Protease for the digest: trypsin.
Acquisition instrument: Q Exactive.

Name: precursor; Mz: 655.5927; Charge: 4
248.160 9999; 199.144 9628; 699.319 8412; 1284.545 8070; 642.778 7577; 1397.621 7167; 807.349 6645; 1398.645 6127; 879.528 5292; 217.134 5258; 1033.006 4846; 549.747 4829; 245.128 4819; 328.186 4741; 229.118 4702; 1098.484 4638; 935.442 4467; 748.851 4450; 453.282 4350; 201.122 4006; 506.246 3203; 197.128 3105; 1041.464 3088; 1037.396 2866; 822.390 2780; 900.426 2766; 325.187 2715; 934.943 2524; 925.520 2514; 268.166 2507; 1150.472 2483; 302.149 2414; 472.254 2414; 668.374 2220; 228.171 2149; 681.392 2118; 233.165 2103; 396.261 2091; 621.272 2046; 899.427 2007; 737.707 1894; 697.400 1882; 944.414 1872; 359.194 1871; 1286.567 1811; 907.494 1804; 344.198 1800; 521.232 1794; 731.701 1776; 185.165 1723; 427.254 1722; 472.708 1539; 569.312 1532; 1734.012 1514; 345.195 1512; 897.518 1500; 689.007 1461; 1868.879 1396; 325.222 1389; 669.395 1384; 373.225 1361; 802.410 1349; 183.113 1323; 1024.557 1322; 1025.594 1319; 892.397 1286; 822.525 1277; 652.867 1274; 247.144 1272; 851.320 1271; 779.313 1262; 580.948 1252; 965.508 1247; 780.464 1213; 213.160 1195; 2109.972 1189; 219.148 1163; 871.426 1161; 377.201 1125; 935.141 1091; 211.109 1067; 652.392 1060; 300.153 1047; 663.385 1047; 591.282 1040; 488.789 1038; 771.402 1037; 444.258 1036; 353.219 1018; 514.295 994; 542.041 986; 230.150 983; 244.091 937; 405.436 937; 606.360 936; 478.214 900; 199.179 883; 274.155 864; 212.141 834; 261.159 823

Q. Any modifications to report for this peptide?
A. No.

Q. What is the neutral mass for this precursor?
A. In daltons, 2618.342, from (m/z − 1.00728) × 4.

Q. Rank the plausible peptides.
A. VVEVKPVAGPFVLGEGPHWDEETK (99%)

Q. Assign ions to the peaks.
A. 248.160 = y2 | 199.144 = b2 | 699.319 = y12^2 | 1284.545 = y11 | 642.778 = y11^2 | 1397.621 = y12 | 807.349 = y6 | 879.528 = b9 | 217.134 = int. PF-CO | 1033.006 = y19^2 | 549.747 = y9^2 | 245.128 = int. PF | 328.186 = b3 | 229.118 = int. VE | 1098.484 = y9 | 935.442 = y17^2 iso1 | 748.851 = y13^2 | 201.122 = int. VE-CO | 506.246 = y4 | 197.128 = int. PV | 1041.464 = y8 | 822.390 = y14^2 | 325.187 = int. PVAG | 934.943 = y17^2 | 268.166 = int. PVA | 302.149 = int. GPF | 228.171 = int. VK | 396.261 = int. KPVA | 621.272 = y5 | 899.427 = y16^2 | 944.414 = y7 | 359.194 = y3-H2O | 344.198 = int. PFV | 521.232 = y8^2 | 731.701 = y20^3 | 185.165 = int. VL-CO | 427.254 = b4 | 472.708 = y7^2 | 569.312 = int. PVAGPF | 689.007 = y19^3 | 1868.879 = y17 | 325.222 = int. VKP | 247.144 = int. FV | 580.948 = y15^3 | 213.160 = int. VL | 219.148 = int. FV-CO | 377.201 = y3 | 211.109 = int. VE-H2O | 300.153 = int. LGE | 488.789 = b10^2 | 230.150 = y2-H2O | 244.091 = int. GEG

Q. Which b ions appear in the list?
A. b2, b3, b4, b9 and b10.

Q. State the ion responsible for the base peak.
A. m/z 248.160: y2, the last 2 residues (TK), charge 1+.

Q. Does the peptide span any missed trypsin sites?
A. Missed cleavages: none.

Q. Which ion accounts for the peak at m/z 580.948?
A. m/z 580.948 represents y15^3, namely the last 15 residues (PFVLGEGPHWDEETK), charge 3+.